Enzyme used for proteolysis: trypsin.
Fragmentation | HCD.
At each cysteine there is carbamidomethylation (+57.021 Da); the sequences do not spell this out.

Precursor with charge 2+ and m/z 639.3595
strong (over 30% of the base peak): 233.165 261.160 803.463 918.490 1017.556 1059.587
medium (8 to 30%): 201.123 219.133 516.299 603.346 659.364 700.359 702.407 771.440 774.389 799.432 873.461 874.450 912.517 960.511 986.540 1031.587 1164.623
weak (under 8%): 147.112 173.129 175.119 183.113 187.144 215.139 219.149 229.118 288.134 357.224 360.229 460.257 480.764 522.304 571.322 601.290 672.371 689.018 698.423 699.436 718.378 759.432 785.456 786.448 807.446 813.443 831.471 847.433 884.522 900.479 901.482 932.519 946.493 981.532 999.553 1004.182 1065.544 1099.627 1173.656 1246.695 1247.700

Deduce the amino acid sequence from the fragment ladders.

A precursor at m/z 639.3595 with charge 2+ means a neutral mass of 1276.704 Da.

Take water plus a proton (19.018) as the start and read the y series from the C-terminus:
y2 219.133: +200.115 = a gap, perhaps L/I + S, or T + V
y ion 603.346: +384.213 = an unresolved gap
y ion 702.407: +99.061 = V
y ion 803.463: +101.056 = T
y ion 918.490: +115.027 = D
y ion 1017.556: +99.066 = V
y ion 1164.623: +147.067 = F
MH+ minus the last y ion: 113.09 = L/I

From a start of one proton (1.007), the b ions read from the N-terminal end:
b2 261.160: +260.153 = a gap, perhaps F + L/I
b3 360.229: +99.069 = V
b ion 831.471: +471.242 = an unresolved gap
b ion 960.511: +129.040 = E
b ion 1059.587: +99.076 = V
Spacing between the final b ion and MH+ minus water: 200.11 = a gap, perhaps L/I + S, or T + V

Between the cleavages of b 831.471 and y 603.346, by the precursor mass: 156.10 = R

From these steps alone: LFVDTVREV(200.115 Da). Leu and Ile weigh the same, so both are written L.

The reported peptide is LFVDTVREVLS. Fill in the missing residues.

Gap 200.115 -> LS (200.116)
Total: 1276.703 Da calculated, 1276.704 Da from the precursor.

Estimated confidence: 99%
Fragment matches: 219.133: y2, 603.346: y5, 702.407: y6, 803.463: y7, 918.490: y8, 1017.556: y9, 1164.623: y10, 261.160: b2, 360.229: b3, 831.471: b7, 960.511: b8, 480.764: b8^2, 1059.587: b9, 201.123: y2-H2O, 785.456: y7-H2O, 900.479: y8-H2O, 999.553: y9-H2O, 233.165: a2, 932.519: a8, 1031.587: a9, 229.118: int. EV, 357.224: int. TVR, 901.482: y8-H2O 13C